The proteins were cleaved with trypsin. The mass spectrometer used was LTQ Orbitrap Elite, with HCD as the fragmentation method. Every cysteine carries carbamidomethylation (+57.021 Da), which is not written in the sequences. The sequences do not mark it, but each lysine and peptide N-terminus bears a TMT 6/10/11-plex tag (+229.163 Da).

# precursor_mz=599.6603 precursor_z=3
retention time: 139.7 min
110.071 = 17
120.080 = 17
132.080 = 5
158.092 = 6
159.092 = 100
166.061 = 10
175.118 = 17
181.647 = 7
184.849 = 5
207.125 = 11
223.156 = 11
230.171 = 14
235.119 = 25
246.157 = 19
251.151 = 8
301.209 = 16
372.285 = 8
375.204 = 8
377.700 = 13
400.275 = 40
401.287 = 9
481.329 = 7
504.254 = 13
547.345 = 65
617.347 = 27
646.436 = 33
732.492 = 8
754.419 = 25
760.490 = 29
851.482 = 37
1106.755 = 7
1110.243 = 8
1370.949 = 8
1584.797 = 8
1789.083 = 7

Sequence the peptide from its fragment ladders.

Precursor neutral mass is 1795.959 Da (m/z 599.6603, charge state 3+).

Stepping through the y ions from the C-terminus, beginning from water plus a proton (19.018):
y1 175.118: +156.100 = R
y2 246.157: +71.039 = A
y3 375.204: +129.047 = E
y4 504.254: +129.050 = E
y5 617.347: +113.093 = L/I
y6 754.419: +137.072 = H
Going from the last y ion to the whole peptide (MH+): 1042.55 = residues not identified by this step

b ladder as read from the N-terminus, with a proton (1.007) as the base:
b1 301.209: +300.202 = A with the terminal +229.16
b2 400.275: +99.066 = V
b3 547.345: +147.070 = F

Across the two ladders, b 547.345 to the complement of y 754.419: 496.21 = residues not identified by this step

What the steps support is AVF[496.21]HLEEAR; they leave the rest open. I and L are not distinguished.

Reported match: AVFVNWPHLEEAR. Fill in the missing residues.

The gap of 496.21 is VNWP, calculated 496.243.
Total: 1795.957 Da calculated, 1795.959 Da from the precursor.

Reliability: 0.99
Identified fragments: 175.118 [y1] | 246.157 [y2] | 375.204 [y3] | 504.254 [y4] | 617.347 [y5] | 754.419 [y6] | 377.700 [y6++] | 301.209 [b1] | 400.275 [b2] | 547.345 [b3] | 646.436 [b4] | 760.490 [b5] | 158.092 [y1-NH3] | 372.285 [a2] | 207.125 [internal PH-CO] | 223.156 [internal HL-CO] | 235.119 [internal PH] | 251.151 [internal HL] | 110.071 [Imm-H] | 120.080 [Imm-F] | 159.092 [Imm-W] | 230.171 [tag ion]